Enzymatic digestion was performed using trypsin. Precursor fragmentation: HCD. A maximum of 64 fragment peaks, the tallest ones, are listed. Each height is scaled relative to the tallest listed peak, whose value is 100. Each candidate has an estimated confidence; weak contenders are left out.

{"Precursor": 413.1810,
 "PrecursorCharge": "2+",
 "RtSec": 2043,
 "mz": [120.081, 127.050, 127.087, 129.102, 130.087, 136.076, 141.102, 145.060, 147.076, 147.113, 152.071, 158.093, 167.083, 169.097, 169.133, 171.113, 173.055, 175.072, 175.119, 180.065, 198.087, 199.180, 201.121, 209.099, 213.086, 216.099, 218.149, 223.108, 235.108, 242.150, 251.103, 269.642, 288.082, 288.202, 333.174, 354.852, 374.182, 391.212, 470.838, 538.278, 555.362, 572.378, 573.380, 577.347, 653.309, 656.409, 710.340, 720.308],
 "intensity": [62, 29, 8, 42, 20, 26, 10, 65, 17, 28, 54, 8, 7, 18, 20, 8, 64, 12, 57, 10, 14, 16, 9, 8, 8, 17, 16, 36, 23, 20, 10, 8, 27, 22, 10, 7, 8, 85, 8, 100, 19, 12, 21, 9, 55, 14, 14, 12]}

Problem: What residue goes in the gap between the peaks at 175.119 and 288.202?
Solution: The match is leucine or isoleucine (L/I): gap 113.083, residue mass 113.084.

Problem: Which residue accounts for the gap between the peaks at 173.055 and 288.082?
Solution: The distance between the peaks is 115.027, which fits the residue mass of aspartate (D), 115.027.

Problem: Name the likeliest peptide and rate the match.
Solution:
* DGDFCIR (confidence 98%)

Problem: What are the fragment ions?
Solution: y1 +R (175.119), y2 +I (288.202), y3 +C (391.212), y4 +F (538.278), y4²⁺ (269.642), y5 +D (653.309), b2 +DG (173.055), b3 +D (288.082), y1-NH3 (158.093), y3-NH3 (374.182), a2 (145.060), F immonium (120.081)